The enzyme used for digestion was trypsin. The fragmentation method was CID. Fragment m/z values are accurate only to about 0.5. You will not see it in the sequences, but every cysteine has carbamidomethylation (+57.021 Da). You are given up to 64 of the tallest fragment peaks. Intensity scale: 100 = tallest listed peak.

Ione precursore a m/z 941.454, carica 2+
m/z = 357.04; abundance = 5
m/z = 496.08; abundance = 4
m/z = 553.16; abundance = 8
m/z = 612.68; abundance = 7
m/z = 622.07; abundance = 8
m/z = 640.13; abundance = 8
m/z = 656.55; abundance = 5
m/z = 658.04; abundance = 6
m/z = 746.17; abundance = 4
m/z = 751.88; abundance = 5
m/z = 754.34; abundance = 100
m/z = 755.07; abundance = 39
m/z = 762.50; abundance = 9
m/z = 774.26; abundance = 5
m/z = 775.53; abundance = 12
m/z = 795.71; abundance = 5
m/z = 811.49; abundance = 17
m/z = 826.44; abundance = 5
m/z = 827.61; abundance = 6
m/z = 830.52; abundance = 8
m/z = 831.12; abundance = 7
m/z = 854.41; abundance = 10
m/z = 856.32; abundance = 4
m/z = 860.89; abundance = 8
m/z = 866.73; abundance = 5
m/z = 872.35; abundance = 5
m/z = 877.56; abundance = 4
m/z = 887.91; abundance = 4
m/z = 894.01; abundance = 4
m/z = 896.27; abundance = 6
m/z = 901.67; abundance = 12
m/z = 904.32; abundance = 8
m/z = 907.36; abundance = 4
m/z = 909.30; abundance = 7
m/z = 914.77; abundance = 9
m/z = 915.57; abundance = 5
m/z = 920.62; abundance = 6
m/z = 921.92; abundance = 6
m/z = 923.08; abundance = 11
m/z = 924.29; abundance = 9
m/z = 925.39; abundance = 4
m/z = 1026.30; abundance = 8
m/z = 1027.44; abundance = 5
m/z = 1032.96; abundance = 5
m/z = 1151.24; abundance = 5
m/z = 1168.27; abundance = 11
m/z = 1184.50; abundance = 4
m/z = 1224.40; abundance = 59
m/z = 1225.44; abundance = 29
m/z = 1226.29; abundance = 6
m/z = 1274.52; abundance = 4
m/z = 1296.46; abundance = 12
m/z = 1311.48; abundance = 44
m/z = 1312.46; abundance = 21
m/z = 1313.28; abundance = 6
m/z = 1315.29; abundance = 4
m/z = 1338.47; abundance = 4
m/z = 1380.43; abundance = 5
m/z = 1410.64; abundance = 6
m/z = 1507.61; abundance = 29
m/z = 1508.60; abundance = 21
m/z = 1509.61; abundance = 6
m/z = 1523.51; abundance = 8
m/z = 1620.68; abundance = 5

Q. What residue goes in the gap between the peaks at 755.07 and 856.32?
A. The spacing of 101.25 matches threonine (T), whose residue mass is 101.05.

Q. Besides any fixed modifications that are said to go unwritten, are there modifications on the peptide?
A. No reportable modification.

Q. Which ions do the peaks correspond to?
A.
496.08: y4
1026.30: y9
1224.40: y11 +PT
612.68: y11++
1311.48: y12 +S
1410.64: y13 +V
1507.61: y14 +P
754.34: y14++
854.41: y16++ +SL
755.07: b8
856.32: b9 +T
357.04: b4-H2O
553.16: b6-H2O
640.13: b7-H2O
1027.44: y9 isotope
1225.44: y11 isotope
1312.46: y12 isotope
1508.60: y14 isotope

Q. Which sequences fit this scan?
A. SSSLPVSPTSPMSQYASR
Probability: 0.99

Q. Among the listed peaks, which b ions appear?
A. b8 and b9.

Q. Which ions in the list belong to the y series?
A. y4, y9, y11, y12, y13, y14 and y16.

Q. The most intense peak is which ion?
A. What appears at m/z 754.34 is y14++, namely the last 14 residues (PVSPTSPMSQYASR), charge 2+.